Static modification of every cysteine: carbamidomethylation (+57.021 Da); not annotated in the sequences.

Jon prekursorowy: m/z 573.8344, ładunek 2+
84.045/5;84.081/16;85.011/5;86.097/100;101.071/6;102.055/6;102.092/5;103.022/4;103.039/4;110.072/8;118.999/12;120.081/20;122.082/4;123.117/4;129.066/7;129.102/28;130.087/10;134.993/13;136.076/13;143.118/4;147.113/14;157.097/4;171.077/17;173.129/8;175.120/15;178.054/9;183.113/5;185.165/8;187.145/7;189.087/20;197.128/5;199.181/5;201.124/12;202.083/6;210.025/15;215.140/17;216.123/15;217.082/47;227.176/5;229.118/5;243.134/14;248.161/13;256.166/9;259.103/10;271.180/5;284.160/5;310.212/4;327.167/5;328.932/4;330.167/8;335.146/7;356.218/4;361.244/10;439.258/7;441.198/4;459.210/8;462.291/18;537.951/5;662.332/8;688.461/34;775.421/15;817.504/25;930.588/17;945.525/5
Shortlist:
1. TDLEILTLTK, 99%
Modified residues: none
Mass error: -0.1 ppm
Explained intensity: 60%
Bond coverage: 7 of 9
From protein: Nuclear migration protein NUM1 (NUM1, Q00402)
Species: Saccharomyces cerevisiae
Observed mass: 1145.654 Da
Stretches of unproven order: T1-D2
Matched peaks: {"y1": 147.11, "y2": 248.16, "y3": 361.24, "y4": 462.29, "y6": 688.46, "y7": 817.50, "y8": 930.59, "b2": 217.08, "b3": 330.17, "b4": 459.21, "y1-H2O": 129.10, "y1-NH3": 130.09, "b4-H2O": 441.20, "a2": 189.09, "internal LT-CO": 187.15, "internal LT-H2O": 197.13, "internal IL-CO": 199.18, "internal DL-CO": 201.12, "internal LT": 215.14, "internal IL": 227.18, "internal DL": 229.12, "internal LE": 243.13, "internal LEI": 356.22, "Imm-E-H2O": 84.05, "Imm-K-NH3": 84.08, "Imm-L/I": 86.10, "Imm-E": 102.06}

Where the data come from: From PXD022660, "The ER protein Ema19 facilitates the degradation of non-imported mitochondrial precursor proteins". Species in the dataset: Chlamydomonas reinhardtii and Saccharomyces cerevisiae. Conditions of this sample: material: cell lysate; medium: full medium with 2% glucose; extract: GFP-Trap co-immunoprecipitation, on-bead tryptic digest. Digestion: trypsin. Instrument | Q Exactive HF. Processing: isotope clusters collapsed and converted to charge 1; other peaks left as measured.